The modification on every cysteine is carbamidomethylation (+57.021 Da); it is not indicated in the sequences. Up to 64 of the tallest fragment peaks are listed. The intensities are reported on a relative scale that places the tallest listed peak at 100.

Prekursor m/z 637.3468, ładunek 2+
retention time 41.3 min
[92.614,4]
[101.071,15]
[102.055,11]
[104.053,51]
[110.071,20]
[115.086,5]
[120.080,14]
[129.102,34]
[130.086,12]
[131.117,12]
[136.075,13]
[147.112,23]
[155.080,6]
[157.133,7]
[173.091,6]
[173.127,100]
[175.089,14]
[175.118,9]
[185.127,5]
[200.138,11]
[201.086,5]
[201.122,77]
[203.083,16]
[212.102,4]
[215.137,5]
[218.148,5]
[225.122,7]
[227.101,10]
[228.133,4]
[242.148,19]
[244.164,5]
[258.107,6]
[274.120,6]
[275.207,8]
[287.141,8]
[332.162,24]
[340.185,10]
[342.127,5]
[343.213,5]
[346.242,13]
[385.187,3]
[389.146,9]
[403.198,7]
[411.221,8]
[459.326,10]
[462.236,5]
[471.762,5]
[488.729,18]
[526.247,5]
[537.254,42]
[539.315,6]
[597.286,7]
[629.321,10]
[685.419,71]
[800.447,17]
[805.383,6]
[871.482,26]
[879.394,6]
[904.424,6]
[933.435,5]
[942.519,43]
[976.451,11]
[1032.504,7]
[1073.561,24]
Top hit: SLMAADPEIAKK (confident, 99%)
Modified residues: none
Formula: C55H96N14O18S
Monoisotopic mass: 1272.6748 Da
Error: +3.4 ppm
Bonds covered: 9 of 11
Protein match: Plakophilin 1 (PKP1, A0A671YI06)
Organism: Sparus aurata
Neutral mass: 1272.679 Da
Stretches of unproven order: S1-L2, P7-E8
Ion assignments:
- 102.055: imm. E
- 104.053: imm. M
- 129.102: y1-H2O
- 130.086: y1-NH3
- 147.112: y1
- 157.133: IA-CO internal
- 173.127: a2
- 175.089: MA-CO internal
- 185.127: IA internal
- 200.138: AK internal
- 201.122: b2
- 203.083: MA internal
- 227.101: PE internal
- 258.107: AAD internal
- 274.120: MAA internal
- 275.207: y2
- 332.162: b3
- 340.185: PEI internal
- 342.127: DPE internal
- 343.213: y6^2+
- 346.242: y3
- 385.187: b4-H2O
- 389.146: MAAD internal
- 403.198: b4
- 411.221: PEIA internal
- 459.326: y4
- 471.762: y9^2+
- 539.315: PEIAK internal
- 685.419: y6
- 800.447: y7
- 871.482: y8
- 942.519: y9
- 1073.561: y10

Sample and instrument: Origin (species): Sparus aurata. Recorded for this sample: material: skin mucus; treatment: hypoxia. Digested with trypsin. These spectra were measured on Q Exactive.